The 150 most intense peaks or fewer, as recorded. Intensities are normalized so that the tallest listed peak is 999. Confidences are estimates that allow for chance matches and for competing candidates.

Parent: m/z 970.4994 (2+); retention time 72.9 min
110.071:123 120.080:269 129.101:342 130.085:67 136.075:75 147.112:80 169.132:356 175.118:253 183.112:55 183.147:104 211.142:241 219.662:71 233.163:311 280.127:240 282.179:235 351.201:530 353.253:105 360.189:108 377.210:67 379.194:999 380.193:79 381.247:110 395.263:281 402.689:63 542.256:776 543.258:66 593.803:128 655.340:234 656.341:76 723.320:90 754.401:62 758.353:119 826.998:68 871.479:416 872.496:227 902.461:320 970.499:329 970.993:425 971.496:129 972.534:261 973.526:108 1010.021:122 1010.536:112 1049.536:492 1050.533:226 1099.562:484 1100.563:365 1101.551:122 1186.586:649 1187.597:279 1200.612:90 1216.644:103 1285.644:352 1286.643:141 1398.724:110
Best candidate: (-17.03)-QAPVYIVHFTQAQAVER
Conf.: 99%
Mods: cyclisation to pyroglutamate on the N-terminus; Precursor error: -5.6 ppm; Bond coverage: 8 of 16; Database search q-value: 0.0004; Taxon: Streptomyces coelicolor; Neutral mass: 1938.984 Da; Residues whose order the peaks leave open: Q1-P3, T10-E16
Explained peaks:
mz,ion
110.071,imm. H
120.080,imm. F
136.075,imm. Y
175.118,y1
280.127,b3
351.201,a4
360.189,PVY internal
379.194,b4
542.256,b5
543.258,b5 13C
593.803,y10++
655.340,b6
656.341,b6 13C
754.401,b7
902.461,y8
970.499,precursor++
970.993,precursor++ 13C
971.496,precursor++ 13C2
1049.536,y9
1050.533,y9 13C
1186.586,y10
1187.597,y10 13C
1285.644,y11
1286.643,y11 13C
1398.724,y12

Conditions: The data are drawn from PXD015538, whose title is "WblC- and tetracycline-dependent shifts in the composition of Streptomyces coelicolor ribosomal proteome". This one is from Streptomyces coelicolor A3(2). Sample details: strain: A3(2); material: 70S ribosome fraction; genotype: wblC deletion mutant; treatment: tetracycline; dose: 0.25 µg/ml; time: 2 h. The peptides come from proteins digested with trypsin. Setup: Q Exactive, HCD.